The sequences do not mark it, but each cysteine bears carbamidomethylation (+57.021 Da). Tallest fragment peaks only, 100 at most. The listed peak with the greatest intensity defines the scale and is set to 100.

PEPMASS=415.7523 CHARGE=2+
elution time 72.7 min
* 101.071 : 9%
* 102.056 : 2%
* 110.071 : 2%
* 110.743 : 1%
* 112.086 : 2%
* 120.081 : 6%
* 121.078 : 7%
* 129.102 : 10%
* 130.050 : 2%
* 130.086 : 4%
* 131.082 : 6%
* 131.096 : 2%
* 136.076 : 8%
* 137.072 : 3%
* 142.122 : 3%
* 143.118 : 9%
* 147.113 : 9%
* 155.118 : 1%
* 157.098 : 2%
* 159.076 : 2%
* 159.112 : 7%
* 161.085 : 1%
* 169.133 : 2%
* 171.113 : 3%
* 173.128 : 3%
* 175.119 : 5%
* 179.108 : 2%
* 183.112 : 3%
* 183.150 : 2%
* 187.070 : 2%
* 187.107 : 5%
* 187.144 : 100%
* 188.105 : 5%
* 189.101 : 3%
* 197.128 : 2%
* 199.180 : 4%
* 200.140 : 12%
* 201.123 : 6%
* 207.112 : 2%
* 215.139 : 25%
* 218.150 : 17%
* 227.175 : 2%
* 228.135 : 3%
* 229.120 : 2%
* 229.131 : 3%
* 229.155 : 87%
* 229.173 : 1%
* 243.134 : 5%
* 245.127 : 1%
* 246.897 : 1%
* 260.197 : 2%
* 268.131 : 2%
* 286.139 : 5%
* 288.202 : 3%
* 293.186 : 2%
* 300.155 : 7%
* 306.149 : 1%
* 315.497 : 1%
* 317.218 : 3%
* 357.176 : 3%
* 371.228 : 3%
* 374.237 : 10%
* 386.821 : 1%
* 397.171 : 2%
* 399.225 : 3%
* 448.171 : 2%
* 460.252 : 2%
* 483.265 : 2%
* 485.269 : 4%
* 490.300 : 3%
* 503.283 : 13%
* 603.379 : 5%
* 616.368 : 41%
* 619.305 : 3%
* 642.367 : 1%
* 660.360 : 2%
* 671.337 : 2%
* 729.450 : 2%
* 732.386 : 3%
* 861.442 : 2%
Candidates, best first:
1. TLIEGVAK (confidence 99%)
Monoisotopic mass: 829.4909 Da
Matched intensity: 58%
Protein match: Malate dehydrogenase (LOC112288564, A9S0Q4)
Taxon: Physcomitrium patens
Neutral mass: 829.490 Da
Order not shown by the fragments: none
Fragment assignments:
* 102.06 = E immonium
* 129.10 = y1-H2O
* 130.09 = y1-NH3
* 143.12 = VA-CO internal
* 147.11 = y1
* 157.10 = GV internal
* 159.08 = EG-CO internal
* 171.11 = VA internal
* 179.11 = y4-NH3^2
* 187.07 = EG internal
* 187.14 = a2
* 197.13 = b2-H2O
* 199.18 = LI-CO internal
* 200.14 = y2-H2O
* 201.12 = y2-NH3
* 215.14 = b2
* 218.15 = y2
* 227.18 = LI internal
* 228.14 = GVA internal
* 243.13 = IE internal
* 268.13 = EGV-H2O internal
* 286.14 = EGV internal
* 300.16 = IEG internal
* 317.22 = y3
* 357.18 = EGVA internal
* 374.24 = y4
* 399.23 = IEGV internal
* 485.27 = y5-H2O
* 503.28 = y5
* 616.37 = y6
* 729.45 = y7

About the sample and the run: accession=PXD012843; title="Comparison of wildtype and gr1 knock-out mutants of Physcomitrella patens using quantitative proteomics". The biological source of the sample is Physcomitrium patens. The study asks how loss of the plastid/mitochondrial glutathione reductase GR1 affects the moss proteome and redox balance. Wild-type background (redox sensor line) and gr1 knockout protonema were metabolically labelled with 15N and mixed, under low light or after 1 h of high light, with one label swap per light condition. Conditions of this sample: material: protonema; treatment: high light; time: 1 h; mixed genotypes: wild type background (plastid roGFP2 sensor line) and gr1 knockout. Enzyme: trypsin. The fragmentation method was HCD, and the measurements were made on Q Exactive.